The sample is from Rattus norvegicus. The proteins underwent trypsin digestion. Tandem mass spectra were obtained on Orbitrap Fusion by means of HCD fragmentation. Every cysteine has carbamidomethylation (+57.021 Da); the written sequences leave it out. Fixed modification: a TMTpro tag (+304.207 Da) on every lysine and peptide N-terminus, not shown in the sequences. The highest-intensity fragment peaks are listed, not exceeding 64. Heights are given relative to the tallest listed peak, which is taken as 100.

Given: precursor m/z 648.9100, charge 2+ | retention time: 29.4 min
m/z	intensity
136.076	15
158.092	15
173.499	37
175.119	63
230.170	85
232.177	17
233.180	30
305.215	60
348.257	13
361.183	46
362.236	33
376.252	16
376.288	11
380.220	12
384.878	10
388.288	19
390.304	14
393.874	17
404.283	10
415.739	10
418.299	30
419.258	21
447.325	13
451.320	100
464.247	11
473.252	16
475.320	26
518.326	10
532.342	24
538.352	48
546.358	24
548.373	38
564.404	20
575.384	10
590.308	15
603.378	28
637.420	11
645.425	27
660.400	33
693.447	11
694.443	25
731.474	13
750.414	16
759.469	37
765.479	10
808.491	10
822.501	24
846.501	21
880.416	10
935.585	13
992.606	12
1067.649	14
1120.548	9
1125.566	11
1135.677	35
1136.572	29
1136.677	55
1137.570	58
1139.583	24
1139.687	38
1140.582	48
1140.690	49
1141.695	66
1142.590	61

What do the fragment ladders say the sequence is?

The precursor at m/z 648.9100 with charge 2+ has a neutral mass of 1295.805 Da.

y series, C-terminal end first, starting from the mass of water plus a proton (19.018):
y1 451.320: +432.302 = K(+304.21)
y2 538.352: +87.032 = S
y3 637.420: +99.068 = V
y4 694.443: +57.023 = G
y5 765.479: +71.036 = A
y6 822.501: +57.022 = G
y7 935.585: +113.084 = L/I
MH+ minus the last y ion: 361.23 = G with the terminal +304.21

b ladder (N-terminus first), start = proton (1.007):
b1 362.236: +361.229 = G with the terminal +304.21
b2 475.320: +113.084 = L/I
b3 532.342: +57.022 = G
b4 603.378: +71.036 = A
b5 660.400: +57.022 = G
b6 759.469: +99.069 = V
b7 846.501: +87.032 = S
How far from the last b ion to MH+ minus water? 432.30 = K(+304.21)

The sequence assigned to this spectrum is GLGAGVSK, and its computed mass is 1295.806 Da. Note that the steps do not separate L from I.

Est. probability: 99%
Peak assignments:
305.215 → intact tag
362.236 → b1
447.325 → a2
451.320 → y1
475.320 → b2
532.342 → b3
538.352 → y2
575.384 → a4
603.378 → b4
637.420 → y3
660.400 → b5
694.443 → y4
731.474 → a6
759.469 → b6
765.479 → y5
822.501 → y6
846.501 → b7
935.585 → y7